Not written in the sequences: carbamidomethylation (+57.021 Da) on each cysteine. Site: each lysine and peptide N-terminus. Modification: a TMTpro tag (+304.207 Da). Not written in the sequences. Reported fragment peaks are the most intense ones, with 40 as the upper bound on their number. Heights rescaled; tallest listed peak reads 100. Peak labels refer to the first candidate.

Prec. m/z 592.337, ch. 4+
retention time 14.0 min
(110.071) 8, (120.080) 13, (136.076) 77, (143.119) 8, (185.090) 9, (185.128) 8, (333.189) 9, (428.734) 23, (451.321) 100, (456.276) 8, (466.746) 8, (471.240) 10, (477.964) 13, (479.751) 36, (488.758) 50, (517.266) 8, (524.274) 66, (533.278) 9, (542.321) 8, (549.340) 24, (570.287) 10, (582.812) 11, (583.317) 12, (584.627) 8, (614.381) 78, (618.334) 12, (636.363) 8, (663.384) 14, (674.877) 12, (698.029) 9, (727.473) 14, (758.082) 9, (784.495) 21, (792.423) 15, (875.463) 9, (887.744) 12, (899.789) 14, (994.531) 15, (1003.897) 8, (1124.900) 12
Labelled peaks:
imm Y 136.076
AL internal 185.128
y_1 451.321
b_2 549.340
y_2 614.381
b_3 663.384
y_3 727.473
y_4 784.495
b_4 792.423
b_5-H2O 875.463
b_6 994.531
Ranked matches:
- LMNETTAVALAYGIYK, probability 99%
Mods: only the fixed ones
Formula: C96[13C]14H178N20[15N]4O30S
Calculated monoisotopic mass: 2365.3213 Da
Backbone bonds with an ion: 8 of 15
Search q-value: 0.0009
Precursor neutral mass: 2365.319 Da

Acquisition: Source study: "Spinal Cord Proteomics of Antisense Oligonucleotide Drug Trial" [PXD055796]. Derived from Homo sapiens. Sample conditions: run type: fraction series; material: spinal cord tissue; extract: high-pH reversed-phase peptide fraction; fraction: 25. The digesting enzyme was trypsin. Mass spectrometer: Orbitrap Astral. Fragmentation method: HCD.